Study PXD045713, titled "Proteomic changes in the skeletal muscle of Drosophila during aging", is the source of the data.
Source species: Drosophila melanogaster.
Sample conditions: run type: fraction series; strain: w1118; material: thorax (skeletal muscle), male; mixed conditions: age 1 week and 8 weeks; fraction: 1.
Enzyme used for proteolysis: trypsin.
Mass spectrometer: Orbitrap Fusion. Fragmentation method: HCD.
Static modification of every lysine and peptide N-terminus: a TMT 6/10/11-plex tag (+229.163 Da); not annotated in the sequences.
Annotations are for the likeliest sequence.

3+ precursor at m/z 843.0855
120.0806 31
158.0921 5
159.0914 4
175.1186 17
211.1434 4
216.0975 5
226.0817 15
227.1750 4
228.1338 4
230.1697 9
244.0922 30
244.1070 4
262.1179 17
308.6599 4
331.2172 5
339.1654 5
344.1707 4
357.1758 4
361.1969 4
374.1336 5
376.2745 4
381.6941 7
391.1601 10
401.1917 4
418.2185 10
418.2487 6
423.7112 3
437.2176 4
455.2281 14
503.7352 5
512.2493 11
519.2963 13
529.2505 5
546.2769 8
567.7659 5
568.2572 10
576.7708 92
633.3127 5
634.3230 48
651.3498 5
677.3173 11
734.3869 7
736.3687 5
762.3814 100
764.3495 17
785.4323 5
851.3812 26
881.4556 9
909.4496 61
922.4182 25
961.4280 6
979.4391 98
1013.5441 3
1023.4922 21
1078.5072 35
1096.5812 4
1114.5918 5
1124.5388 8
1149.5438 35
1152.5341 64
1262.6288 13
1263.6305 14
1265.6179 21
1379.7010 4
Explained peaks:
m/z 120.0806: imm(F)
m/z 158.0921: y1-NH3
m/z 159.0914: imm(W)
m/z 175.1186: y1
m/z 216.0975: int(GAS)
m/z 227.1750: int(LL)
m/z 228.1338: int(AVG)
m/z 230.1697: intact tag
m/z 244.0922: int(DQ)
m/z 244.1070: int(GW)
m/z 262.1179: int(FN)
m/z 331.2172: b1
m/z 339.1654: y5(2+)
m/z 344.1707: y2-NH3
m/z 357.1758: int(NEL)
m/z 361.1969: y2
m/z 391.1601: int(DQF)
m/z 401.1917: y3-NH3
m/z 418.2185: y3
m/z 418.2487: b2
m/z 519.2963: b3
m/z 529.2505: y4-NH3
m/z 546.2769: y4
m/z 634.3230: b4
m/z 677.3173: y5
m/z 734.3869: a5
m/z 762.3814: b5
m/z 764.3495: y6
m/z 851.3812: y7
m/z 881.4556: a6
m/z 909.4496: b6
m/z 922.4182: y8
m/z 961.4280: y9-H2O
m/z 979.4391: y9
m/z 1023.4922: b7
m/z 1078.5072: y10
m/z 1124.5388: a8
m/z 1149.5438: y11
m/z 1152.5341: b8
m/z 1262.6288: y12
m/z 1263.6305: y12 iso1
m/z 1265.6179: b9
ID: TSTDQFNELLAVGASSMQGWR
ID confidence: 99%
Calculated monoisotopic mass: 2526.2376 Da | Bonds covered: 20 of 20 | Protein match: Probable protein phosphatase CG10417 (CG10417, Q7K4Q5) | Taxon: Drosophila melanogaster